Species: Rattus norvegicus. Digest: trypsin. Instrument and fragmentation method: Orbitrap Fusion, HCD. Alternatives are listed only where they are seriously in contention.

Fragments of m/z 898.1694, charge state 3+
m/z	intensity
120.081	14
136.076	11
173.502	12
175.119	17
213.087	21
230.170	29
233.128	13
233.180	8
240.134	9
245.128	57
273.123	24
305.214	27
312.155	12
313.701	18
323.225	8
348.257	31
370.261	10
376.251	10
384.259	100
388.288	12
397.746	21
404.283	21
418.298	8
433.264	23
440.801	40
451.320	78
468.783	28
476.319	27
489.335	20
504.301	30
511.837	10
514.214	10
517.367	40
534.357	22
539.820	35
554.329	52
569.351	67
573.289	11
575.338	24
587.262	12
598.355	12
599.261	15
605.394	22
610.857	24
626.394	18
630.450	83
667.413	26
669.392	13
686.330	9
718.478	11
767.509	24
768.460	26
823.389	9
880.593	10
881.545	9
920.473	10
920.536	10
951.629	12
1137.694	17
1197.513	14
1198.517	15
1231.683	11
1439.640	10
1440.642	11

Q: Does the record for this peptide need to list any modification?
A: Yes, record a TMTpro tag on the N-terminus, oxidation on M18 and a TMTpro tag on K19.

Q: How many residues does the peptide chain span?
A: The peptide is 19 residues long.

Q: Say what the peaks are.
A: 136.076: imm. Y; 305.214: whole tag; 312.155: int PDV; 384.259: b4(2+); 404.283: b1; 440.801: b5(2+); 451.320: y1; 476.319: b6(2+); 511.837: b7(2+); 514.214: int PDVSD; 517.367: b2; 534.357: y2-CH4SO; 569.351: b8(2+); 598.355: y2; 605.394: y3-CH4SO; 630.450: b3; 669.392: y3; 718.478: y4-CH4SO; 767.509: b4; 880.593: b5; 920.536: y6-CH4SO; 951.629: b6; 1137.694: b8; 1231.683: y9-CH4SO

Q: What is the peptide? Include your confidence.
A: (+304.21)-VLLHLAADPYPDVSDLAM(+15.99)K(+304.21) 99%